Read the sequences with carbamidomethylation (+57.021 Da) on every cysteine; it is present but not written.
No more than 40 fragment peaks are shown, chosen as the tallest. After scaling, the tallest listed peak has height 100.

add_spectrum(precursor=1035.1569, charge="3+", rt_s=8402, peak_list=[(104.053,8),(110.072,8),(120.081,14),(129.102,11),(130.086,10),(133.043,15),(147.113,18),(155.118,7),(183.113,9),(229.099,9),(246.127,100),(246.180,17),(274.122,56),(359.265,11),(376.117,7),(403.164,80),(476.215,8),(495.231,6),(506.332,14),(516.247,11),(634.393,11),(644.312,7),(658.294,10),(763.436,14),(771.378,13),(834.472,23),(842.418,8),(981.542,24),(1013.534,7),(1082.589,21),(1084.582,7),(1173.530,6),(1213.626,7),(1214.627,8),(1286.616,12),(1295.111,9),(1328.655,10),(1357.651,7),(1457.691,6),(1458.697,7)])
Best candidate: CLELGAASAHYIAGTMEDMTFAEQFIVK
ID confidence: near certain
PTMs: only the fixed ones
Molecular formula: C137H211N33O43S3
Calculated monoisotopic mass: 3102.4501 Da
Precursor mass error: -0.4 ppm
Explained intensity: 87%
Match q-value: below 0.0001
Source protein: 11-beta-hydroxysteroid dehydrogenase 1 (Hsd11b1, P50172)
Position in protein: 78-105
Protein's organism: Mus musculus
Measured neutral mass: 3102.449 Da
Residues whose order the peaks leave open: C1-L2, G5-A6, A7-Y11, G14-M16
Labelled peaks:
ion	m/z
immonium M	104.053
immonium H	110.072
immonium F	120.081
y1-H2O	129.102
y1-NH3	130.086
a1	133.043
y1	147.113
a2	246.127
y2	246.180
b2	274.122
y3	359.265
internal MED	376.117
b3	403.164
internal FAEQ	476.215
y4	506.332
b4	516.247
y5	634.393
b6	644.312
y6	763.436
y7	834.472
y8	981.542
y9	1082.589
b11	1173.530
y10	1213.626
y10 13C	1214.627
b12	1286.616
y11	1328.655
b13	1357.651
y12	1457.691
y12 13C	1458.697

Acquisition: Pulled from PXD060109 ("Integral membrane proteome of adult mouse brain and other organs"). Sample origin: Mus musculus. Sample conditions: genotype: wild type; material: lung; extract: integral membrane fraction (carbonate-extracted); time: adult. Cleaved with trypsin.